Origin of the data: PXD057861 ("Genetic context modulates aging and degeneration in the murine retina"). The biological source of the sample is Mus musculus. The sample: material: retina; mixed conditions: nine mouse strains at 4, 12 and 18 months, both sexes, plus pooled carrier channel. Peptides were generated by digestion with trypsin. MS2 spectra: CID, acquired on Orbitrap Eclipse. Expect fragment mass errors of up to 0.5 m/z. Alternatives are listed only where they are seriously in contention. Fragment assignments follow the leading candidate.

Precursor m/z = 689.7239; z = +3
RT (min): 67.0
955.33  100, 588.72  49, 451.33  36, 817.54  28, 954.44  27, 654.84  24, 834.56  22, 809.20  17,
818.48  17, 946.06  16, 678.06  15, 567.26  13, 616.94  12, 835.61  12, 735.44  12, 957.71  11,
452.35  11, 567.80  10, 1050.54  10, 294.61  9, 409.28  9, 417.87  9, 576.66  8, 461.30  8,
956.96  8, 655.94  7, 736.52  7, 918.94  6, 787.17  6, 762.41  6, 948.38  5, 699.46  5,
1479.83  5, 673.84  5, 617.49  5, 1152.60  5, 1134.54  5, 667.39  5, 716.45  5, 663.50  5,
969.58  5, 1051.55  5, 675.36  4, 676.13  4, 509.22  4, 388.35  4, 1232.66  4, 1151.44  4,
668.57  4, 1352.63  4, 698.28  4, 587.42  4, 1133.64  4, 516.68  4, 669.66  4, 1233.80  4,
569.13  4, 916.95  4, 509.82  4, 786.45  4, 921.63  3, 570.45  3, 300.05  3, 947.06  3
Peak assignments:
| m/z | ion |
|---|---|
| 409.28 | y(4)++ |
| 417.87 | b(5)++ |
| 451.33 | y(1)+ |
| 452.35 | y(1)+ isotope |
| 461.30 | b(6)++ |
| 567.26 | b(8)-H2O++ |
| 570.45 | y(2)-H2O+ |
| 576.66 | b(8)++ |
| 616.94 | b(9)-H2O++ |
| 699.46 | y(3)-NH3+ |
| 716.45 | y(3)+ |
| 735.44 | b(4)+ |
| 736.52 | b(4)+ isotope |
| 809.20 | b(12)++ |
| 817.54 | y(4)+ |
| 818.48 | y(4)+ isotope |
| 834.56 | b(5)+ |
| 835.61 | b(5)+ isotope |
| 921.63 | b(6)+ |
| 1050.54 | b(7)+ |
| 1051.55 | b(7)+ isotope |
| 1133.64 | b(8)-H2O+ |
| 1232.66 | b(9)-H2O+ |
| 1479.83 | b(11)+ |
Match: [+304.2071]-SLTEVSETVTQHK[+304.2071]
Estimated confidence: very strong
Calculated mass: 2066.1505 Da
Precursor mass error: -0.3 ppm
Matched intensity: 40%
Cleavages seen: 9 of 12
Protein: Reticulon-4 (Rtn4, Q99P72)
Species: Mus musculus
Observed mass: 2066.150 Da
Stretches of unproven order: S1-E4